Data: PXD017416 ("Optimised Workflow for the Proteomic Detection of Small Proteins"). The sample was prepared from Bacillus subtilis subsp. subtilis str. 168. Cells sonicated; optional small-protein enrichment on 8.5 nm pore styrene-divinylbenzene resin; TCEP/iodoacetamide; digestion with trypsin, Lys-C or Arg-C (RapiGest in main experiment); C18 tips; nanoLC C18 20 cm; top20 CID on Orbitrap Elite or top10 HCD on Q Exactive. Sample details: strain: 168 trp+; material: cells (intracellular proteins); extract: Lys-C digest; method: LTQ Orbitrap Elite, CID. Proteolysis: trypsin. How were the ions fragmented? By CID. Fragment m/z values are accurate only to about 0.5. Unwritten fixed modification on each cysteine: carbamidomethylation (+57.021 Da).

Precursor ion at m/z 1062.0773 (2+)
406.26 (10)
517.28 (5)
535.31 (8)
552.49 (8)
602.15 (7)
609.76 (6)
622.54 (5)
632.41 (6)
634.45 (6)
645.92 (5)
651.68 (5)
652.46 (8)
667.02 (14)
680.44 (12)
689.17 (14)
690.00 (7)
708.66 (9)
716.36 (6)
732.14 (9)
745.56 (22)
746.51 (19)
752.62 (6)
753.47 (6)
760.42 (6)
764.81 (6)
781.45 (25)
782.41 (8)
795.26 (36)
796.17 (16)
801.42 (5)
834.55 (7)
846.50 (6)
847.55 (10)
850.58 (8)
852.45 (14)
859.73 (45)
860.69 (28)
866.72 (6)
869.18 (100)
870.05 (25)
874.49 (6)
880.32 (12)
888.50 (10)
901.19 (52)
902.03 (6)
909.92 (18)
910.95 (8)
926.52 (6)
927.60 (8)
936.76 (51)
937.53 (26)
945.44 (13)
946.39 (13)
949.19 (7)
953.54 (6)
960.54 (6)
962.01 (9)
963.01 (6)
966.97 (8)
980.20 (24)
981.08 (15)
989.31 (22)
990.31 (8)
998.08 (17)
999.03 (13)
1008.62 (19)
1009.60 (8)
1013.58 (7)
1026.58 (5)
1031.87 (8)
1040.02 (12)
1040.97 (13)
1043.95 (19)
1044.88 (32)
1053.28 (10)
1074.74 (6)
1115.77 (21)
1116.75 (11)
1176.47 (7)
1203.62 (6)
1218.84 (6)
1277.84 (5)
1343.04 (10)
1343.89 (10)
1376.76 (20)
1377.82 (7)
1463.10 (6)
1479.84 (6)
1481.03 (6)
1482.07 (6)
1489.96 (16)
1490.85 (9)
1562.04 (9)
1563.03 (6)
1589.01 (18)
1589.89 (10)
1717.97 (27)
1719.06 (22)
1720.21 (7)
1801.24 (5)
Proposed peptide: VTADSGIHARPATVLVQ(deam)TASK - 95%
Modifications: deamidation on Q17; Chemical formula: C91H155N27O31; Theoretical neutral mass: 2122.1382 Da; Matched intensity: 49%; Bond coverage: 13 of 20; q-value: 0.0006; Taxon: Bacillus subtilis; Measured neutral mass: 2122.140 Da; Order not shown by the fragments: V1-T2, S5-I7, P11-T13, T18-S20
Explained peaks:
  406.26 y4
  517.28 y5-H2O
  535.31 y5
  634.45 y6
  689.17 b14^2
  745.56 b15^2
  753.47 a8
  781.45 b8
  782.41 b8 13C
  795.26 b16^2
  834.55 b9-H2O
  846.50 y8
  852.45 b9
  859.73 b17^2
  869.18 y17^2
  901.19 b18-H2O^2
  926.52 y18^2
  936.76 b19-H2O^2
  962.01 y19^2
  989.31 b20^2
  1008.62 b10
  1009.60 b10 13C
  1053.28 precursor-H2O^2
  1115.77 y11
  1116.75 y11 13C
  1277.84 b13
  1376.76 b14
  1377.82 b14 13C
  1479.84 y14
  1481.03 y14 13C
  1489.96 b15
  1490.85 b15 13C
  1589.01 b16
  1589.89 b16 13C
  1717.97 b17